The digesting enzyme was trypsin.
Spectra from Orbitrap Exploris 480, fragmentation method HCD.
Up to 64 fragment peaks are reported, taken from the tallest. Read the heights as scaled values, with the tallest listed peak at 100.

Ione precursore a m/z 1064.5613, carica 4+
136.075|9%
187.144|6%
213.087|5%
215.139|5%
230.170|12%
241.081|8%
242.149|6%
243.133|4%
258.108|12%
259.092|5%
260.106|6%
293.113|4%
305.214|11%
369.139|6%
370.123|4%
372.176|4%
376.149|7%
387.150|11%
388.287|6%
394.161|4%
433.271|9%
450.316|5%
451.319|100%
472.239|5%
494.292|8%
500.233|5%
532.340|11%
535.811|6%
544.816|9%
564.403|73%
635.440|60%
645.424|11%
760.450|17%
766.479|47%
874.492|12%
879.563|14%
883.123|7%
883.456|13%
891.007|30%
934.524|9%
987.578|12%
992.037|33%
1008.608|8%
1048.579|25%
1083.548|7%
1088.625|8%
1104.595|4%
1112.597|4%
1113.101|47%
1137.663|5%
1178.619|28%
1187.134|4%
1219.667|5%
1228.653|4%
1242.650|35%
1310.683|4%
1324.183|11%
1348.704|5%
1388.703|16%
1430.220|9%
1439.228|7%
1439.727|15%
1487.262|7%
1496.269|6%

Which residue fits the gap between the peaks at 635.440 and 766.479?
Delta = 131.039; match: methionine (M) (residue mass 131.040).

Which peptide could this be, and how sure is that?
[+304.2071]-QVLDNLTMEK[+304.2071]SDLEMQYETLQEELMALK[+304.2071] - very strong

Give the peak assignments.
451.319 y1 | 564.403 y2 | 635.440 y3 | 766.479 y4 | 879.563 y5 | 1008.608 y6 | 433.271 b1 | 532.340 b2 | 645.424 b3 | 760.450 b4 | 874.492 b5 | 987.578 b6 | 1088.625 b7 | 1219.667 b8 | 1348.704 b9 | 891.007 b10++ | 934.524 b11++ | 992.037 b12++ | 1048.579 b13++ | 1113.101 b14++ | 1178.619 b15++ | 1242.650 b16++ | 1324.183 b17++ | 1388.703 b18++ | 1439.228 b19++ | 1104.595 b14-NH3++ | 1430.220 b19-H2O++ | 1487.262 b20-NH3++ | 187.144 int. LT-CO | 215.139 int. LT | 241.081 int. EE-H2O | 242.149 int. LQ | 243.133 int. LE | 258.108 int. QE | 259.092 int. EE | 260.106 int. MQ | 293.113 int. YE | 369.139 int. QEE-H2O | 372.176 int. EEL | 376.149 int. YET-H2O | 387.150 int. QEE | 394.161 int. YET | 472.239 int. ETLQ | 500.233 int. LQEE | 136.075 imm. Y | 305.214 whole tag | 1439.727 b19++ isotope

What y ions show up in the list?
y1, y2, y3, y4, y5 and y6.

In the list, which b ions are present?
b1, b2, b3, b4, b5, b6, b7, b8, b9, b10, b11, b12, b13, b14, b15, b16, b17, b18 and b19.